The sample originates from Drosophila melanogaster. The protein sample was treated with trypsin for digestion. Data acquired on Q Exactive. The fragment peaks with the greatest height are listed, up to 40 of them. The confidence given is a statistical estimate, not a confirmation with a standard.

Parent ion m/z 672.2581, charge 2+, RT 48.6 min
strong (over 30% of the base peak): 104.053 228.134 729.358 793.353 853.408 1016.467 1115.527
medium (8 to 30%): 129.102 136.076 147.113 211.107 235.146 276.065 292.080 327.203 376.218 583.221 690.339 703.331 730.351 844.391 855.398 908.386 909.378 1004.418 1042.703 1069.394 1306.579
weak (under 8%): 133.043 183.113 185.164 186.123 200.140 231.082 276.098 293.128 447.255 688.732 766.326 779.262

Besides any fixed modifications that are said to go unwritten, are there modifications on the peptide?
Yes, as follows: carbamidomethylation on C4, carbamidomethylation on C8 and oxidation on M10.

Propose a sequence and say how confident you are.
SGMC[+57.0215]DPLC[+57.0215]EM[+15.9949]K
Estimated probability: 99%

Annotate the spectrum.
y1 147.113
y4 583.221
y6 793.353
y7 908.386
b3 276.098
y1-H2O 129.102
y6-CH4SO 729.358
y7-CH4SO 844.391
y8-CH4SO 1004.418
imm(M) 104.053
imm(C(cam)) 133.043
Likely interfering peptide: INVYYNEATGAK, charge 2, m/z 671.84; its peaks: b2 228.134, b3 327.203, y4 376.218, y5 447.255, y7 690.339, y8 853.408, y9 1016.467